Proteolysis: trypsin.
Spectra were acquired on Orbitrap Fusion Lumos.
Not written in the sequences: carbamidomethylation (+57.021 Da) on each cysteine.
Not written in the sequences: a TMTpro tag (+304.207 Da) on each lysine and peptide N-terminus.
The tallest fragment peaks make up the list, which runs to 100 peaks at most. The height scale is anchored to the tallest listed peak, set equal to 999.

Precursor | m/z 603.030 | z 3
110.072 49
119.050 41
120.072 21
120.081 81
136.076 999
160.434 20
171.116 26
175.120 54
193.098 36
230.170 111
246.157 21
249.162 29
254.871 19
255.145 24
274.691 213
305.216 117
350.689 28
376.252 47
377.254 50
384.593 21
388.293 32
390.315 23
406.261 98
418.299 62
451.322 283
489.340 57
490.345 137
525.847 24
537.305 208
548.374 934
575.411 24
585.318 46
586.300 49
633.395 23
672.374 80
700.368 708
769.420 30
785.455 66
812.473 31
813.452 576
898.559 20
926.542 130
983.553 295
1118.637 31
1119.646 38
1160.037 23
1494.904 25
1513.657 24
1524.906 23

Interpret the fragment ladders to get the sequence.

Precursor record: m/z 603.030 | charge 3+ | neutral mass 1806.068 Da.

b ions, from the N-terminus, starting at a proton (1.007):
b1 406.261: +405.254 = T with the terminal +304.21
b2 537.305: +131.044 = M
b3 700.368: +163.063 = Y
b4 813.452: +113.084 = L/I
b5 926.542: +113.090 = L/I
b6 983.553: +57.011 = G
Last b ion to whole peptide (MH+, less water): 805.51 = residues not identified by this step

Putting the steps together: TMYLLG{805.51}. This is not a full sequence. Any L could be I.

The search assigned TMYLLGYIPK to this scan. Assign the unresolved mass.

805.51 = YIPK(tmtpro) (calculated 805.502)
Peptide mass: 1806.061 Da (calculated).

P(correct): 0.99
Annotation: 451.322 y1 +K, 548.374 y2 +P, 274.691 y2(2+), 406.261 b1 +T, 537.305 b2 +M, 700.368 b3 +Y, 813.452 b4 +L, 926.542 b5 +L, 983.553 b6 +G, 672.374 a3, 785.455 a4, 136.076 immonium Y, 305.216 intact tag